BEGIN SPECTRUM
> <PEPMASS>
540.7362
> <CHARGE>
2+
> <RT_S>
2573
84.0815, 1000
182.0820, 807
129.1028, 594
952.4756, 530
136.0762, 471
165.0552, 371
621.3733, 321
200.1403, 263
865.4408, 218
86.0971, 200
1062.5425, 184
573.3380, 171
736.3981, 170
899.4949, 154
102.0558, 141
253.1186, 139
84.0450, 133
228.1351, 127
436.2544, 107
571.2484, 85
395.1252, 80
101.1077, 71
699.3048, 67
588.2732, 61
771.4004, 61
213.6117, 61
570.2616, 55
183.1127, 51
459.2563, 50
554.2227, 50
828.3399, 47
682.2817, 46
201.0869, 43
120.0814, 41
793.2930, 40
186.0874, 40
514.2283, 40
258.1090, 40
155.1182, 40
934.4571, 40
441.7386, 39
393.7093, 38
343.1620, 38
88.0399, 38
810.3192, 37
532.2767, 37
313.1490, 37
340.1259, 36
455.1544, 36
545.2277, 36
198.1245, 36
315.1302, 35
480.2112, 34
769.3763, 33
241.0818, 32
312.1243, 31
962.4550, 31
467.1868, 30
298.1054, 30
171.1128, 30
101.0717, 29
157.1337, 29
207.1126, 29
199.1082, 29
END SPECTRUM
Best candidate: NLDGNGQEAY
Certainty: 99%
Modifications: none
Elemental formula: C44H65N13O19
Calculated monoisotopic mass: 1079.4520 Da
Precursor error: +5.4 ppm
Share of listed intensity explained: 34%
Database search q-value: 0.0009
Measured neutral mass: 1079.458 Da
Order not fixed by the main ion series: N1-L2, G4-N5
Fragment matches: 84.0450 is imm. E-H2O, 86.0971 is imm. L/I, 88.0399 is imm. D, 101.0717 is imm. Q, 102.0558 is imm. E, 136.0762 is imm. Y, 182.0820 is y1, 200.1403 is a2, 228.1351 is b2, 253.1186 is y2, 315.1302 is int GQE, 343.1620 is b3, 514.2283 is b5, 554.2227 is b6-NH3, 571.2484 is b6, 682.2817 is b7-NH3, 699.3048 is b7
Probably mixed in: KSEDGRLIY [z=2] - 621.3733 is y5, 736.3981 is y6, 865.4408 is y7, 899.4949 is b8, 952.4756 is y8

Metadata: Organism of origin: Homo sapiens. Sample details: extract: MHC class I immunoprecipitated peptides. The experiment did not involve protease digestion of the sample. Note that the instrument was orbitrap.